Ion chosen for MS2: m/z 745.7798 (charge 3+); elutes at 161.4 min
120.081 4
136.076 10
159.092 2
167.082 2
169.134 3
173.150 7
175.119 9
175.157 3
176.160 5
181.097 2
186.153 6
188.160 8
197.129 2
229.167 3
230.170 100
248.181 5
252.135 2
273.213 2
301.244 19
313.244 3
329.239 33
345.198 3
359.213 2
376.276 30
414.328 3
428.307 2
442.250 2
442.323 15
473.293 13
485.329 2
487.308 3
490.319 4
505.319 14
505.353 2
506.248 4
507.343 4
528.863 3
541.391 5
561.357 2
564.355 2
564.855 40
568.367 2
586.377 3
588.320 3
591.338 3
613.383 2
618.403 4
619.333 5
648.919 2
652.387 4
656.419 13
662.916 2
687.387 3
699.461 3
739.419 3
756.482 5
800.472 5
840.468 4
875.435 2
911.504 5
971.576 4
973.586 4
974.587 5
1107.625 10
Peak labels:
230.17 tag ion
564.86 b6^2
329.24 b1
376.28 y1
301.24 a1
442.32 b2
505.32 y2
656.42 b4
473.29 DK(+229.16) internal
1107.63 y8
911.50 y6
541.39 b3
652.39 y3
120.08 immonium F
507.34 b5^2
840.47 y5
739.42 y4
169.13 PV-CO internal
414.33 a2
487.31 y2-H2O
687.39 VDK(+229.16)D internal
588.32 DK(+229.16)D internal
613.38 b7^2
197.13 PV internal
662.92 b8^2
Best hit: (+229.16)-VIVDK(+229.16)DPVATSFEK(+229.16) - almost certain
Modified residues: a TMT 6/10/11-plex tag on the N-terminus, a TMT 6/10/11-plex tag on K5 and a TMT 6/10/11-plex tag on K14; Theoretical neutral mass: 2234.3131 Da; Share of listed intensity explained: 70%; Bonds covered: 13 of 13; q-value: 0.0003; Taxon: Emiliania huxleyi; Precursor neutral mass: 2234.318 Da; Residues the ladder does not order: none

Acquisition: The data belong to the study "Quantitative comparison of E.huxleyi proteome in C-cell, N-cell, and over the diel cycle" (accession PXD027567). organism=Emiliania huxleyi. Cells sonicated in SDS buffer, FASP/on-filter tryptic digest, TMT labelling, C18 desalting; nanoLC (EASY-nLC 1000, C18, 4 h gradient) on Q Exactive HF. Protease for the digest: trypsin. Run on Q Exactive HF, fragmented with HCD.